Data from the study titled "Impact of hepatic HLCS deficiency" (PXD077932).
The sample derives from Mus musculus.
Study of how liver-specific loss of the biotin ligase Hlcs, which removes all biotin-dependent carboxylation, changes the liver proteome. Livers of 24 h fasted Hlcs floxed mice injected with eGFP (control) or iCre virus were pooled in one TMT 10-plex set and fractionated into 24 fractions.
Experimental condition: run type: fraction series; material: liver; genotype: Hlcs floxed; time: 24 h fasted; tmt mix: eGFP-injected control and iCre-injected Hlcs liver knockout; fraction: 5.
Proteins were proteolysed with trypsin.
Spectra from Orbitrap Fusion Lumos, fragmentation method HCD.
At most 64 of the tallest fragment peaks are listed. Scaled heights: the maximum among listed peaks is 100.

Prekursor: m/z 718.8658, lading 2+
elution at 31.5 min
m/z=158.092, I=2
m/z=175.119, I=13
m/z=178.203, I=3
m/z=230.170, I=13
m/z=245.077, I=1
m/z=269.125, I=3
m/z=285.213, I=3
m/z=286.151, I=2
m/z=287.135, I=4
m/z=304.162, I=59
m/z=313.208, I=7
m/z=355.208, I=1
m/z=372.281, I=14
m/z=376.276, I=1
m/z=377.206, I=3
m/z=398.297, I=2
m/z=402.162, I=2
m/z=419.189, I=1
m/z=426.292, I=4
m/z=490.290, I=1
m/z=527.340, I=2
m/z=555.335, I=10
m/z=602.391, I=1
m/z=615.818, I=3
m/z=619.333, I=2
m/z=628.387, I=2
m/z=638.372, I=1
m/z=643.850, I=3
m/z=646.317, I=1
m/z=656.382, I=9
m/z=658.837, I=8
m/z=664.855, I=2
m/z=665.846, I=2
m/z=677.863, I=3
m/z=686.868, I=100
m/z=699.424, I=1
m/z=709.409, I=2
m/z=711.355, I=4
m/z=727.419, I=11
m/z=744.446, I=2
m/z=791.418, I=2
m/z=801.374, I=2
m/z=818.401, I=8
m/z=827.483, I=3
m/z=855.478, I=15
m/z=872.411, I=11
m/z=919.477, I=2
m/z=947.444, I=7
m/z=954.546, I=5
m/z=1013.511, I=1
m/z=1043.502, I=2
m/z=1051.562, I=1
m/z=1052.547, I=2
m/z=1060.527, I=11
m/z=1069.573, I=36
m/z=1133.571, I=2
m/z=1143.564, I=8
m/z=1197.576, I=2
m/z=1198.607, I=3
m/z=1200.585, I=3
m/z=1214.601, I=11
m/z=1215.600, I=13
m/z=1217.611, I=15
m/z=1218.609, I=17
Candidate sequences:
* (tmt)-M(ox)IETAQVDER: 0.99
Modifications: a TMT 6/10/11-plex tag on the N-terminus and oxidation on M1
Monoisotopic mass: 1435.7180 Da
Error: -0.7 ppm
Matched intensity: 67%
Bonds covered: 8 of 9
Organism: Mus musculus
Precursor neutral mass: 1435.717 Da
Order taken from the database: T4-A5
Fragment assignments:
158.092: y(1)-NH3
175.119: y(1)
230.170: cleaved tag
286.151: y(2)-H2O
287.135: y(2)-NH3
304.162: y(2)
377.206: b(1)
402.162: y(3)-NH3
419.189: y(3)
426.292: b(2)-CH4SO
490.290: b(2)
555.335: b(3)-CH4SO
619.333: b(3)
646.317: y(5)
656.382: b(4)-CH4SO
686.868: prec-CH4SO²⁺
727.419: b(5)-CH4SO
791.418: b(5)
801.374: y(7)-NH3
818.401: y(7)
855.478: b(6)-CH4SO
919.477: b(6)
947.444: y(8)
954.546: b(7)-CH4SO
1043.502: y(9)-NH3
1060.527: y(9)
1069.573: b(8)-CH4SO
1133.571: b(8)